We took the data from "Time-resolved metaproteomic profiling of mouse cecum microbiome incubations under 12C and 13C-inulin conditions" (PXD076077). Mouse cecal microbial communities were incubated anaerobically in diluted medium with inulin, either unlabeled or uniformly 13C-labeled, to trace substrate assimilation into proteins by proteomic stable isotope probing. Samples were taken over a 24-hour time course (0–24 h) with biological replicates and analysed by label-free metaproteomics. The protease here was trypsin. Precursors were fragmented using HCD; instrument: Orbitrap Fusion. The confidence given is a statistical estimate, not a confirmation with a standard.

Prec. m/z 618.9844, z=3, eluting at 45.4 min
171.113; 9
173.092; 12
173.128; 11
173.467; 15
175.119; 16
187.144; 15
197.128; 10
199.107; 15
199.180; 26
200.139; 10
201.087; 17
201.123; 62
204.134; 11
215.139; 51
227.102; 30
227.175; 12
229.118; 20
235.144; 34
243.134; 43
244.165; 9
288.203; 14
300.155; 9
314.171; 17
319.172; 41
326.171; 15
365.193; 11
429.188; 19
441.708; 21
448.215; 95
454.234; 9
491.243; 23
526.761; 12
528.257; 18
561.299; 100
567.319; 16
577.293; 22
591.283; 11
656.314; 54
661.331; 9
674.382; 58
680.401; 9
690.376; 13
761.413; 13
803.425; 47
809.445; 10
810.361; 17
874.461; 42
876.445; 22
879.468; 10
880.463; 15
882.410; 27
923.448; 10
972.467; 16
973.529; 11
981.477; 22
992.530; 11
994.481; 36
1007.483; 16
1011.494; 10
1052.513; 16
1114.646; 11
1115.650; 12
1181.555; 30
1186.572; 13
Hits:
1. YQHVQPEVAELIESGR (confidence 99%)
Mods: none
Calculated mass: 1853.9272 Da
Precursor mass error: +2.3 ppm
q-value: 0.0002
Neutral mass: 1853.931 Da
Order taken from the database: Y1-H3, P6-E7, S14-G15
Fragment annotation:
175.119: y1
319.172: y3
448.215: y4
561.299: y5
674.382: y6
803.425: y7
874.461: y8
973.529: y9
429.188: b3
528.257: b4
656.314: b5
882.410: b7
441.708: b7++
981.477: b8
491.243: b8++
1052.513: b9
526.761: b9++
1181.555: b10
591.283: b10++
171.113: internal-VA
173.092: internal-AE-CO
199.107: internal-PE-CO
199.180: internal-LI-CO
201.087: internal-AE
201.123: internal-EV-CO
215.139: internal-EL-CO
227.102: internal-PE
227.175: internal-LI
229.118: internal-EV
243.134: internal-EL
300.155: internal-EVA
314.171: internal-AEL
326.171: internal-PEV
365.193: internal-QHV